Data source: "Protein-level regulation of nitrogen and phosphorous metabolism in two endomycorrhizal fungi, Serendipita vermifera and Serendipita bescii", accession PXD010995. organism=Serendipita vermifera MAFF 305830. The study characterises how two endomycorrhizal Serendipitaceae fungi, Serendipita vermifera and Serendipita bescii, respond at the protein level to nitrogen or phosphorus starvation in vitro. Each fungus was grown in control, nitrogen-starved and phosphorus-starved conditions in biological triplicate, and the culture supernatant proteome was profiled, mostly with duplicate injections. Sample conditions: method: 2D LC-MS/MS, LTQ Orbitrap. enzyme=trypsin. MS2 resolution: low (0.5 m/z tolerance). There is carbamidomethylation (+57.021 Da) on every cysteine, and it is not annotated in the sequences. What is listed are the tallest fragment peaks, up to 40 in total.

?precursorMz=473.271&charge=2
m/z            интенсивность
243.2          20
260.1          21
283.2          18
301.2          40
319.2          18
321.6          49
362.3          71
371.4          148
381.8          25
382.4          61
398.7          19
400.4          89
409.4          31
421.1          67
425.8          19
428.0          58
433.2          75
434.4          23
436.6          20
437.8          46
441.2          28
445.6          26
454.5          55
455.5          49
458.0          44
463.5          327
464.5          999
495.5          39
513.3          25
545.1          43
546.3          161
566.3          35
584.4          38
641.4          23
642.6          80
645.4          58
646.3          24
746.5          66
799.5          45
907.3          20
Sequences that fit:
* AGATVLAGGTK	99%
Mods: none; Formula: C40H72N12O14; Calculated mass: 944.5291 Da; Explained intensity: 61%; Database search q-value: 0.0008; Protein: Glycoside hydrolase family 55 protein (M408DRAFT_325674, A0A0C2X831); Protein positions: 349-359; Organism: Serendipita vermifera; Measured neutral mass: 944.527 Da; Order taken from the database: G9-K11
Fragment matches: {"464.5": "p-H2O^2", "546.3": "y6", "400.4": "y9-H2O^2 or b5", "433.2": "y5", "362.3": "y4", "746.5": "y8", "382.4": "b5-H2O", "645.4": "y7", "437.8": "y10^2", "301.2": "b4", "584.4": "b7", "566.3": "b7-H2O", "409.4": "y9^2", "513.3": "b6", "646.3": "y7 M+1", "434.4": "y5 M+1", "641.4": "b8", "283.2": "b4-H2O"}